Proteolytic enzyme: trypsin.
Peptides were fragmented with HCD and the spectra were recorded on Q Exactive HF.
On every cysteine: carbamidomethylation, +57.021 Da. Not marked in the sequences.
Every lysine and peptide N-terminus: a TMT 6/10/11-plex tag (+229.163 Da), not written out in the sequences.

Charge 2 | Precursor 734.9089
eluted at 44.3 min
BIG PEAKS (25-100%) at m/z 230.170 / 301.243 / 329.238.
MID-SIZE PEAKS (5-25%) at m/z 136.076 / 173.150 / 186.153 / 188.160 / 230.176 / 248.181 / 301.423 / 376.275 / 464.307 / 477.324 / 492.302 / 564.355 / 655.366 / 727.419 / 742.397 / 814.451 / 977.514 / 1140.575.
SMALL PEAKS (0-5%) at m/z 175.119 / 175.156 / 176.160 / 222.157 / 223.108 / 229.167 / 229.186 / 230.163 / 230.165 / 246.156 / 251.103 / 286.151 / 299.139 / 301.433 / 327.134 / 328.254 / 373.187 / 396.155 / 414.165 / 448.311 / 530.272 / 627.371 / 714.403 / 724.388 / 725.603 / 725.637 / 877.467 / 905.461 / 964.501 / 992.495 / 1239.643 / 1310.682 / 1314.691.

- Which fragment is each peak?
  230.170 whole tag, 329.238 b1, 301.243 a1, 492.302 b2, 376.275 y1, 564.355 y3, 655.366 b3, 136.076 imm Y, 814.451 y5, 742.397 b4, 477.324 y2, 1140.575 y7, 727.419 y4, 464.307 a2, 977.514 y6, 627.371 a3, 905.461 b5, 251.103 YS internal, 327.134 YY internal, 877.467 a5, 299.139 YY-CO internal, 714.403 a4, 396.155 YYS-H2O internal, 992.495 b6, 414.165 YYS internal, 724.388 b4-H2O, 223.108 YS-CO internal, 964.501 a6

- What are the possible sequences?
  1. VYYSYSTK [99%]

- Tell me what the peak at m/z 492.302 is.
  Peak m/z 492.302 -> b2: the first 2 residues (VY), charge 1+.

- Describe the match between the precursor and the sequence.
  +1.2 ppm, based on a calculated m/z of 734.9080.

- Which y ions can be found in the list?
  y1, y2, y3, y4, y5, y6 and y7.

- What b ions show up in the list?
  b1, b2, b3, b4, b5 and b6.